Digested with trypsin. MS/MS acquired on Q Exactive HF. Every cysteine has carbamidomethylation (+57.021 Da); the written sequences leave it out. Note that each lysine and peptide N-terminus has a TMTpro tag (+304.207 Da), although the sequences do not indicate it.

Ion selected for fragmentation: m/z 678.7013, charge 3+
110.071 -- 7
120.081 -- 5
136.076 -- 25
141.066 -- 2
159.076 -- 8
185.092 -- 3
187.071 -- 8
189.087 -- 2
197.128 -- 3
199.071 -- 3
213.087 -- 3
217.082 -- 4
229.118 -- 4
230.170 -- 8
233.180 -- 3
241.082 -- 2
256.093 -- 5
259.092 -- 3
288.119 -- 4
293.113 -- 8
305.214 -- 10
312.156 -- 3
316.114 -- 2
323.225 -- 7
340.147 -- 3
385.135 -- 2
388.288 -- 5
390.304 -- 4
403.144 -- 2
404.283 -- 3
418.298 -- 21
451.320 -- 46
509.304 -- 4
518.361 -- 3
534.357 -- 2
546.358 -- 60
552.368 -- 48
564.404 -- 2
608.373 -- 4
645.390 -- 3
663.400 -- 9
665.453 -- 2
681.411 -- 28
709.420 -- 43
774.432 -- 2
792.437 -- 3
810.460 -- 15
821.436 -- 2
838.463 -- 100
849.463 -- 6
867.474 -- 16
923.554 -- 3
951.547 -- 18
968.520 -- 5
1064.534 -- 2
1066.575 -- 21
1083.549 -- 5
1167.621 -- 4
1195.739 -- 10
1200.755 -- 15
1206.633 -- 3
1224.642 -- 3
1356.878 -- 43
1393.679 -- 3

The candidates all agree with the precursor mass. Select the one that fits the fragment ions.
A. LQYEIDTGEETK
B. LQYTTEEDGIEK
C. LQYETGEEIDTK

Result: A, LQYEIDTGEETK.

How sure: 0.99
Marked peaks:
ion	m/z
y1	451.320
y2	552.368
y3	681.411
y4	810.460
y5	867.474
y6	968.520
y7	1083.549
b1	418.298
b2	546.358
b3	709.420
b4	838.463
b5	951.547
b6	1066.575
b7	1167.621
b8	1224.642
y2-H2O	534.357
y3-H2O	663.400
y4-H2O	792.437
y5-H2O	849.463
b4-NH3	821.436
b8-H2O	1206.633
a1	390.304
a2	518.361
a5	923.554
TG-H2O internal	141.066
TG internal	159.076
GE internal	187.071
DT-CO internal	189.087
DT-H2O internal	199.071
DT internal	217.082
ID internal	229.118
EE-H2O internal	241.082
EE internal	259.092
TGE internal	288.119
YE internal	293.113
GEE internal	316.114
DTGE internal	403.144
imm. Y	136.076
cleaved tag	305.214